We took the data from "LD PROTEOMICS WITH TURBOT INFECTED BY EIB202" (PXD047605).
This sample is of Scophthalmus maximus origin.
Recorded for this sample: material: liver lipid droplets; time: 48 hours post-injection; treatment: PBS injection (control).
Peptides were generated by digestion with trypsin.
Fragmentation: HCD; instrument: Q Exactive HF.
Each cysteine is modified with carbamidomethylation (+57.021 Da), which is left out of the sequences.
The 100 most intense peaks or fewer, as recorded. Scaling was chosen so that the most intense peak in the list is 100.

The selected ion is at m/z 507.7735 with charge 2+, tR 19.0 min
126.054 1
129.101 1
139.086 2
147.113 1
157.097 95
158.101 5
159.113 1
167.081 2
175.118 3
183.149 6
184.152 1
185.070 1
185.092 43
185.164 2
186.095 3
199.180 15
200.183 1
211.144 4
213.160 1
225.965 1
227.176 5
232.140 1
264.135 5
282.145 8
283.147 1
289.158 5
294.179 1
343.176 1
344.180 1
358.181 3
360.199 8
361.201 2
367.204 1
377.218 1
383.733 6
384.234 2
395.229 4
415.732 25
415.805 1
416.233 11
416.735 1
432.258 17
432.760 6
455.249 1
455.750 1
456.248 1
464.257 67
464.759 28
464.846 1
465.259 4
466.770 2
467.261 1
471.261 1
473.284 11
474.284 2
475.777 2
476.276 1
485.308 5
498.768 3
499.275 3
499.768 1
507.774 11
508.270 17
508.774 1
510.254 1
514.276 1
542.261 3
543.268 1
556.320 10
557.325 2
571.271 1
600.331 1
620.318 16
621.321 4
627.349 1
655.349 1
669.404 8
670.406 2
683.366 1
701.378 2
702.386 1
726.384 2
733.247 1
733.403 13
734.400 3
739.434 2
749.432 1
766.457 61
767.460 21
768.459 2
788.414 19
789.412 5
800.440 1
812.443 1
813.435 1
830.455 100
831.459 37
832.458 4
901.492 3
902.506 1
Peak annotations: 175.118: y1 +R, 232.140: y2 +G, 289.158: y3 +G, 360.199: y4 +A, 473.284: y5 +I, 620.318: y6 +M[Oxidation], 733.403: y7 +L, 367.204: y7(2+), 830.455: y8 +P, 415.732: y8(2+), 464.257: y9(2+) +P, 185.092: b2 +SP, 282.145: b3 +P, 395.229: b4 +L, 542.261: b5 +M[Oxidation], 655.349: b6 +I, 726.384: b7 +A, 343.176: y4-NH3, 556.320: y6-CH4SO, 669.404: y7-CH4SO, 766.457: y8-CH4SO, 813.435: y8-NH3, 383.733: y8-CH4SO(2+), 432.258: y9-CH4SO(2+), 167.081: b2-H2O, 264.135: b3-H2O, 377.218: b4-H2O, 157.097: a2, 627.349: a6, 475.777: precursor-CH4SO(2+), 498.768: precursor-H2O(2+), 507.774: precursor(2+), 183.149: int(PL-CO), 211.144: int(PL), 358.181: int(PLM[Oxidation]), 471.261: int(PLM[Oxidation]I), 158.101: a2 M+1, 184.152: int(PL-CO) M+1, 186.095: b2 M+1, 283.147: b3 M+1, 361.201: y4 M+1, 384.234: y8-CH4SO(2+) M+1, 416.233: y8(2+) M+1, 416.735: y8(2+) M+2, 432.760: y9-CH4SO(2+) M+1, 464.759: y9(2+) M+1, 465.259: y9(2+) M+2, 474.284: y5 M+1, 476.276: precursor-CH4SO(2+) M+1, 543.268: b5 M+1, 557.325: y6-CH4SO M+1, 621.321: y6 M+1, 670.406: y7-CH4SO M+1, 734.400: y7 M+1, 767.460: y8-CH4SO M+1, 768.459: y8-CH4SO M+2, 831.459: y8 M+1, 832.458: y8 M+2
Leading candidate: SPPLM[Oxidation]IAGGR
How sure: confident, 99%
Molecular formula: C43H75N13O13S
Precursor error: -0.3 ppm
Share of listed intensity explained: 87%
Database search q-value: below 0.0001
Protein: Flotillin (flot1b, A0A8D3CFD5)
Protein's organism: Scophthalmus maximus
Probably co-isolated: LLSTDPVAAK (2+), giving 147.113: y1, 227.176: b2, 485.308: y5, 600.331: y6, 701.378: y7, 788.414: y8, 901.492: y9